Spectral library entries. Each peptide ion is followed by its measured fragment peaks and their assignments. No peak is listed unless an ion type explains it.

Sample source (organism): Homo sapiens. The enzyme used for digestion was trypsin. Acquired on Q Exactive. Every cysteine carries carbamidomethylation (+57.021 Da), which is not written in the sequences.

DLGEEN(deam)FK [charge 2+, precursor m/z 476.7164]
129.102	2	y1-H2O
147.113	2	y1
187.072	2	int. GE
201.124	30	a2
229.119	3	b2
245.077	1	int. EN(deam)
294.182	15	y2
316.114	2	int. GEE
409.208	6	y3
431.142	7	int. GEEN(deam)
520.242	5	y4-H2O
538.252	10	y4
649.286	2	y5-H2O
667.294	6	y5
706.303	6	y6-H2O
724.315	100	y6
Certainty: high

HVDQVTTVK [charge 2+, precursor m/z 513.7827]
129.103	30	y1-H2O
130.086	9	y1-NH3
147.113	13	y1
183.112	2	int. VT-H2O
201.124	1	int. VT
209.140	32	a2
237.137	26	b2
244.093	3	int. DQ
246.182	5	y2
343.163	4	int. VDQ
347.231	6	y3
382.191	7	b7-H2O 2+
448.278	8	y4
480.223	39	b4
551.295	9	a5
579.288	53	b5
675.410	17	y6
680.342	11	b6
763.375	28	b7-H2O
781.383	25	b7
790.434	100	y7
889.506	79	y8
Certainty: high

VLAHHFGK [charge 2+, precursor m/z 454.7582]
130.086	1	y1-NH3
147.113	2	y1
185.165	16	a2
186.123	1	y2-H2O
204.134	3	y2
209.103	4	int. AH
213.159	7	b2
257.139	2	int. HF-CO
275.124	6	int. HH
285.134	10	int. HF
313.163	9	y5 2+
322.187	3	int. LAH
342.156	1	int. HFG
346.162	14	int. AHH
348.682	9	y6 2+
351.202	10	y3
393.260	3	a4
405.224	18	y7 2+
421.256	3	b4
422.195	2	int. HHF
459.244	5	int. LAHH
470.250	8	y4-H2O
479.214	2	int. HHFG
488.261	49	y4
493.230	10	int. AHHF
530.319	5	a5
558.314	5	b5
625.321	25	y5
696.356	100	y6
705.386	4	b6
762.400	2	b7
809.440	43	y7
Certainty: high

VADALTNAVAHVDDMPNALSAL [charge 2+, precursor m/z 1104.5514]
212.103	3	int. PN
283.140	5	int. PNA
396.224	2	int. PNAL
470.260	2	b5
685.388	6	y7
696.844	5	b14 2+
739.364	2	b8-NH3
756.388	5	b8
855.458	2	b9
894.427	3	b18-H2O 2+
903.429	7	b18 2+
926.501	2	b10
1035.554	2	a11
1063.552	11	b11
1162.616	12	b12
1277.649	9	b13
1282.599	2	y12
1374.655	6	b14-H2O
1392.676	46	b14
1495.719	15	a15
1505.702	13	b15-H2O
1523.719	100	b15
1734.802	8	b17
1738.840	4	y17
1805.841	13	b18
1918.935	4	b19
Certainty: high